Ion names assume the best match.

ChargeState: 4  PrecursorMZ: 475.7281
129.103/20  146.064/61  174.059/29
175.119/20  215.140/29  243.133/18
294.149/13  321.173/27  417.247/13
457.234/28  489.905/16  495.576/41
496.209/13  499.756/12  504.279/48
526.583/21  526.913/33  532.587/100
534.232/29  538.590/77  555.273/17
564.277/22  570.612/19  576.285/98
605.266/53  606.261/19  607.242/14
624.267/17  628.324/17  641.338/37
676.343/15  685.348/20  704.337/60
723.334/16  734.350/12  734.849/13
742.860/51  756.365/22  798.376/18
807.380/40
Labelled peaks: {"y1 +R": 175.119, "y3 +LE": 417.247, "y4 +S": 504.279, "y5 +H": 641.338, "y5++": 321.173, "y6 +D": 756.365, "y8++ +NK": 499.756, "y9++ +E": 564.277, "y10++ +K": 628.324, "y11++ +N": 685.348, "y11+++": 457.234, "y12++ +D": 742.860, "y12+++": 495.576, "y13++ +E": 807.380, "y13+++": 538.590, "y14+++ +I": 576.285, "b1 +(ac)-M": 174.059, "y9-H2O++": 555.273, "y11-H2O++": 676.343, "y12-NH3++": 734.350, "y13-H2O++": 798.376, "a1": 146.064, "internal-IE-CO": 215.140, "internal-IE": 243.133, "y12-NH3++ isotope": 734.849}
Rank 1: (ac)-MIEDNKENKDHSLER
Reliability: secure
PTMs: acetylation on the N-terminus
Precursor mass error: +2.1 ppm
Share of listed intensity explained: 64%
Bond coverage: 12 of 14
Source protein: Tryptophan 5-hydroxylase 1 (TPH1, P17752)
Position in protein: 1-15
Organism: Homo sapiens
Precursor neutral mass: 1898.883 Da

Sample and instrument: Sample: Homo sapiens. The digestion used trypsin. The fragmentation method was HCD.